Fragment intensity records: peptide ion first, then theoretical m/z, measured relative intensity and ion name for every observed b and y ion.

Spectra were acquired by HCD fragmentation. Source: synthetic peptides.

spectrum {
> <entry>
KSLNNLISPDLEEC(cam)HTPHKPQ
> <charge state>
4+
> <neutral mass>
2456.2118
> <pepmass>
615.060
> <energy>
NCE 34
# m/z	abundance	label
147.076	265	y1
216.134	16	b2
244.129	999	y2
255.145	8	y4++
279.156	58	b5++
303.672	32	y5++
329.218	16	b3
335.698	50	b6++
372.224	167	y3
422.725	8	y7++
435.756	49	b8++
443.261	57	b4
459.219	10	y11+++
502.740	22	y8++
509.283	49	y4
529.912	129	y13+++
557.304	446	b5
558.923	38	y14+++
567.261	44	y9++
606.336	266	y5
631.783	60	y10++
670.388	471	b6
688.325	126	y11++
707.383	45	y6
745.838	117	y12++
783.472	98	b7
794.365	189	y13++
837.881	163	y14++
844.442	29	y7
870.504	41	b8
894.423	26	y15++
1004.473	31	y8
1133.516	32	y9
}

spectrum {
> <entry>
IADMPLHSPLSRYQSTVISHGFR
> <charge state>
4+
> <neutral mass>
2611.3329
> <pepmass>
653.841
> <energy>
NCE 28
# m/z	abundance	label
175.119	136	y1
185.128	372	b2
258.638	69	y4++
300.155	556	b3
302.154	99	y5++
358.696	83	y6++
379.209	152	y3
431.196	43	b4
433.215	41	b8++
516.268	125	y4
603.300	321	y5
612.323	102	y16+++
658.010	321	y17+++
699.698	39	b19+++
716.384	172	y6
728.055	972	y19+++
745.384	40	b20+++
764.392	84	b21+++
769.397	61	y13++
771.736	396	y20+++
805.411	53	b14++
810.078	838	y21+++
813.414	65	b22+++
833.757	999	y22+++
874.466	349	y15++
899.451	138	b16++
917.982	420	y16++
948.985	227	b17++
986.511	170	y17++
1043.053	49	y18++
1091.579	51	y19++
}

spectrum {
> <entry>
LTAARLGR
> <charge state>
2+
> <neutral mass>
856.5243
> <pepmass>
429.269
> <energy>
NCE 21
# m/z	abundance	label
175.119	999	y1
215.139	974	b2
232.140	160	y2
322.204	455	y6++
345.224	466	y3
372.727	658	y7++
513.314	188	b5
643.400	413	y6
683.420	571	b7
}

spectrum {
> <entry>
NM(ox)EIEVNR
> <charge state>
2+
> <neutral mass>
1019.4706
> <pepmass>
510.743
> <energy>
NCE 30
# m/z	abundance	label
175.119	89	y1
262.086	428	b2
289.162	167	y2
315.682	6	y5++
388.230	278	y3
391.128	206	b3
453.721	64	y7++
504.212	27	b4
517.273	776	y4
630.357	953	y5
633.255	19	b5
759.400	999	y6
906.435	21	y7
}

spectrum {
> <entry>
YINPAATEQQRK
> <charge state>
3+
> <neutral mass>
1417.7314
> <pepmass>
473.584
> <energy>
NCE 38
# m/z	abundance	label
147.113	64	y1
277.155	191	b2
280.169	10	y4++
303.214	70	y2
344.690	29	y5++
391.198	58	b3
395.214	140	y6++
430.733	184	y7++
431.272	85	y3
466.251	228	y8++
488.250	11	b4
514.778	632	y9++
559.331	328	y4
571.799	66	y10++
688.374	346	y5
789.421	661	y6
860.458	999	y7
931.496	618	y8
1028.548	159	y9
}

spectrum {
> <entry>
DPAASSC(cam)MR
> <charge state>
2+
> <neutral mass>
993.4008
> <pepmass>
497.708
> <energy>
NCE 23
# m/z	abundance	label
175.119	21	y1
213.087	243	b2
284.124	593	b3
306.159	21	y2
320.631	10	y5++
355.161	405	b4
391.668	40	y7++
440.194	305	y8++
442.193	109	b5
466.190	68	y3
529.225	12	b6
553.222	246	y4
640.254	999	y5
689.256	7	b7
711.291	698	y6
782.328	384	y7
820.296	9	b8
879.381	4	y8
}

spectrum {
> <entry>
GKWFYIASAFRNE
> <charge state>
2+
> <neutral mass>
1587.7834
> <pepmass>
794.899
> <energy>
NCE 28
# m/z	abundance	label
148.060	124	y1
186.124	183	b2
372.203	137	b3
418.204	43	y3
519.271	131	b4
565.273	58	y4
636.310	54	y5
682.335	77	b5
721.372	79	b12++
723.342	205	y6
766.388	38	y12++
794.379	650	y7
795.419	999	b6
866.456	54	b7
907.463	286	y8
953.488	18	b8
1070.526	334	y9
1217.595	244	y10
1403.674	143	y11
}